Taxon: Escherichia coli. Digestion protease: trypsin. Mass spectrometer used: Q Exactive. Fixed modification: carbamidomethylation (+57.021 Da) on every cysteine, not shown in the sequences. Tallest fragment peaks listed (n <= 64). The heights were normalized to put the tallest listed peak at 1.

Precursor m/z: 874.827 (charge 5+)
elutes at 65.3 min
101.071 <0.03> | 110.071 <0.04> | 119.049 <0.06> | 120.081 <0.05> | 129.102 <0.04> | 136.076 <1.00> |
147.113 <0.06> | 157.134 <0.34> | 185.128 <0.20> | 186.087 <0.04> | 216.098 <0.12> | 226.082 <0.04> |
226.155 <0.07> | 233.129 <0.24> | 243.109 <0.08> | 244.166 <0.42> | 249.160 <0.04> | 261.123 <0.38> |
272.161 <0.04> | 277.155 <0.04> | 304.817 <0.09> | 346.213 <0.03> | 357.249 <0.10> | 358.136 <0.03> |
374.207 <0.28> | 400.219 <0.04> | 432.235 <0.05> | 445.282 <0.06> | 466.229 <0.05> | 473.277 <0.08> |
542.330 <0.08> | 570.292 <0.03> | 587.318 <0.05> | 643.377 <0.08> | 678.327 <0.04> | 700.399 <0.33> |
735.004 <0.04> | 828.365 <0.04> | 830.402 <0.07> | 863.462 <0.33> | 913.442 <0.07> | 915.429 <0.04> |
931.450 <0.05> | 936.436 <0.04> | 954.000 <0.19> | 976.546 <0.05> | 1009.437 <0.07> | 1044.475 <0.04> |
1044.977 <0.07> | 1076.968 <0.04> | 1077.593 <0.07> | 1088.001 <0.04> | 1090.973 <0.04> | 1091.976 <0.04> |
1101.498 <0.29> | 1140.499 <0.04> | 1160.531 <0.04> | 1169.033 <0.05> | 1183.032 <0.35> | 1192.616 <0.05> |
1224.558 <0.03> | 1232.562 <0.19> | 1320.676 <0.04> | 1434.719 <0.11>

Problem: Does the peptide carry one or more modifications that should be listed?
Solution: No reportable modification.

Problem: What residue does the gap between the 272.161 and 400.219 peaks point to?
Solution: It works out to 128.058, which fits glutamine (Q) (residue mass 128.059).

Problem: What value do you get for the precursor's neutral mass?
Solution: Taking the proton mass 1.00728 off the m/z and then multiplying by 5 gives 4369.099 Da.

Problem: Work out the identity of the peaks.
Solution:
| m/z | ion |
|---|---|
| 147.113 | y1 |
| 244.166 | y2 |
| 357.249 | y3 |
| 542.330 | y5 |
| 643.377 | y6 |
| 700.399 | y7 |
| 863.462 | y8 |
| 432.235 | y8++ |
| 976.546 | y9 |
| 1077.593 | y10 |
| 1192.616 | y11 |
| 1320.676 | y12 |
| 1434.719 | y13 |
| 954.000 | y17++ |
| 185.128 | b2 |
| 272.161 | b3 |
| 400.219 | b4 |
| 678.327 | b6 |
| 936.436 | b16++ |
| 1044.475 | b18++ |
| 1101.498 | b19++ |
| 1183.032 | b20++ |
| 1232.562 | b21++ |
| 129.102 | y1-H2O |
| 226.155 | y2-H2O |
| 157.134 | a2 |
| 186.087 | int. GQ |
| 216.098 | int. SQ |
| 233.129 | int. PY-CO |
| 243.109 | int. NQ |
| 249.160 | int. YL-CO |
| 261.123 | int. PY |
| 277.155 | int. YL |
| 358.136 | int. NQD |
| 374.207 | int. PYL |
| 473.277 | int. VPYL |
| 587.318 | int. PYLVN |
| 101.071 | immonium Q |
| 110.071 | immonium H |
| 120.081 | immonium F |
| 136.076 | immonium Y |
| 1044.977 | b18++ M+1 |

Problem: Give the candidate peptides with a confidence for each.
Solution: ALSQFMLDLHTEQHGYSENYVPYLVNQDTLYGTGQLPK (prob. 99%)

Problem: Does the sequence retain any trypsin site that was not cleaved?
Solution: No missed cleavages.

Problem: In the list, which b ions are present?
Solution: b2, b3, b4, b6, b16, b18, b19, b20 and b21.

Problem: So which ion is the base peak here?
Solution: The signal at m/z 136.076 is annotated immonium Y: the immonium ion of tyrosine.

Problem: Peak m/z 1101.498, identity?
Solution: The peak at m/z 1101.498 is b19++: the first 19 residues (ALSQFMLDLHTEQHGYSEN), charge 2+.